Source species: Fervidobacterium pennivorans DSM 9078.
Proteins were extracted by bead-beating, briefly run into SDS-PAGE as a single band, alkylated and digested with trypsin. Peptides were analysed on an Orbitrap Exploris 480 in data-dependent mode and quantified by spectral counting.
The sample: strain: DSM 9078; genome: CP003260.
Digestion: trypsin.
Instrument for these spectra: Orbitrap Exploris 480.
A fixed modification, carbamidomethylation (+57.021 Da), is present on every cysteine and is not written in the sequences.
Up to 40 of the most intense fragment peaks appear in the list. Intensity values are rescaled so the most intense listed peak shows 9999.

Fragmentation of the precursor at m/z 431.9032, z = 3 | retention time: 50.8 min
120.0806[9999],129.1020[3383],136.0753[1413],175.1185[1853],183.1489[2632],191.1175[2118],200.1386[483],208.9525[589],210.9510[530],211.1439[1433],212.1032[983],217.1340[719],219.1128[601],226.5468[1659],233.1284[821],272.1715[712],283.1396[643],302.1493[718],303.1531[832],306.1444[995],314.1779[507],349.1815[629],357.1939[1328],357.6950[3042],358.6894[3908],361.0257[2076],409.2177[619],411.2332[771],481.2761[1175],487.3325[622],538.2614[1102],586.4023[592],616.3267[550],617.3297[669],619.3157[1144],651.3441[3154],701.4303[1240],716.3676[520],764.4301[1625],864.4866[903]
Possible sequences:
1) AFNPYDVAIKR: 99%
Mods: none | Formula: C60H92N16O16 | Monoisotopic mass: 1292.6877 Da | Precursor mass error: +0.0 ppm | Share of listed intensity explained: 35% | Bond coverage: 7 of 10 | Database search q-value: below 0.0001 | Organism: Fervidobacterium pennivorans | Neutral mass: 1292.688 Da | Termini: one end was not made by the enzyme | Stretches of unproven order: A1-F2, A8-K10
Peak identities: immonium F at 120.0806 | immonium Y at 136.0753 | y1 at 175.1185 | a2 at 191.1175 | y3-17^2 at 200.1386 | b2 at 219.1128 | y8^2 at 481.2761 | y4 at 487.3325 | y5 at 586.4023 | y6 at 701.4303 | y7 at 864.4866